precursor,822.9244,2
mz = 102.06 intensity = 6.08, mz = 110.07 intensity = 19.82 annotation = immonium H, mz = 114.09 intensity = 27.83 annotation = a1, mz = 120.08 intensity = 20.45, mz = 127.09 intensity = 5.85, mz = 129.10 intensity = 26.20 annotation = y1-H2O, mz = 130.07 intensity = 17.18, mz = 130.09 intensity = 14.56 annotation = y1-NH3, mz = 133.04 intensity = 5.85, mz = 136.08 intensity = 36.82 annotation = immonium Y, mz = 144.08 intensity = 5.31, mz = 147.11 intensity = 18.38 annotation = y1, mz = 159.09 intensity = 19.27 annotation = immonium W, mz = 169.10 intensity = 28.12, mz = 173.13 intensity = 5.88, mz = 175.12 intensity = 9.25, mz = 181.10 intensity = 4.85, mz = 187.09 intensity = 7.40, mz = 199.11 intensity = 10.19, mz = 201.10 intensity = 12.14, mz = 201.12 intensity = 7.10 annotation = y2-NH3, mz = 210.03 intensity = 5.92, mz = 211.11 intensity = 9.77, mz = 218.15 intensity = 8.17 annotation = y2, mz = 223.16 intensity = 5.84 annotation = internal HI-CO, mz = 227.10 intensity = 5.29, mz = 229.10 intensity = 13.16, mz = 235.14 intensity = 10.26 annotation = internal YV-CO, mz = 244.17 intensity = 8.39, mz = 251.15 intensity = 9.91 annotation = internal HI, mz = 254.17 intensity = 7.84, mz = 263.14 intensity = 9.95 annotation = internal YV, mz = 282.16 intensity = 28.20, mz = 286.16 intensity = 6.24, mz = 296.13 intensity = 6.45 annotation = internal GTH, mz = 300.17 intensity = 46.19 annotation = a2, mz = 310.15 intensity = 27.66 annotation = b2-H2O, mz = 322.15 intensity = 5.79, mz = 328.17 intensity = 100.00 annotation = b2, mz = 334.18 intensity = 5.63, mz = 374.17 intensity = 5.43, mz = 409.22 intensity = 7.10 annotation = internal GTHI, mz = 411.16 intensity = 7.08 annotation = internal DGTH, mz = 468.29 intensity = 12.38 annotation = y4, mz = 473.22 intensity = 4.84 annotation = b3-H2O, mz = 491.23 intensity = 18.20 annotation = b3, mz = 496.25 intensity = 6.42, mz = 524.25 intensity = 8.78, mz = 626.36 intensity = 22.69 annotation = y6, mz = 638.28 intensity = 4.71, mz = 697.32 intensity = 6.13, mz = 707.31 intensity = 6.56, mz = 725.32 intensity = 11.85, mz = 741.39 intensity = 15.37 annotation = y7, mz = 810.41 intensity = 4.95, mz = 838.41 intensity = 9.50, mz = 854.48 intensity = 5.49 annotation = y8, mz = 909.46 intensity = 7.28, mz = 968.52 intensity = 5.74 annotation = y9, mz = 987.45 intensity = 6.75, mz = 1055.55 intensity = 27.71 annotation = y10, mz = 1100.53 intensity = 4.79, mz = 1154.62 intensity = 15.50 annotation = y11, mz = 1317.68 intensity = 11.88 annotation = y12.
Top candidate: (+42.01)-VWYVSNIDGTHIAK
Confidence: 99%
Alternative assignments: none
Modifications: acetylation on the N-terminus | Calculated mass: 1643.8308 Da | Precursor error: +2.1 ppm | Matched intensity: 63% | Protein: Glucose-6-phosphate isomerase (GPI, P06744) | Protein positions: 181-194 | Protein's organism: Homo sapiens | Measured neutral mass: 1643.834 Da | Order not shown by the fragments: V1-W2, G9-T10, H11-I12

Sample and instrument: Taxonomy: Homo sapiens. Sample details: material: ejaculated spermatozoa. The protease here was trypsin. Method used for fragmentation: HCD.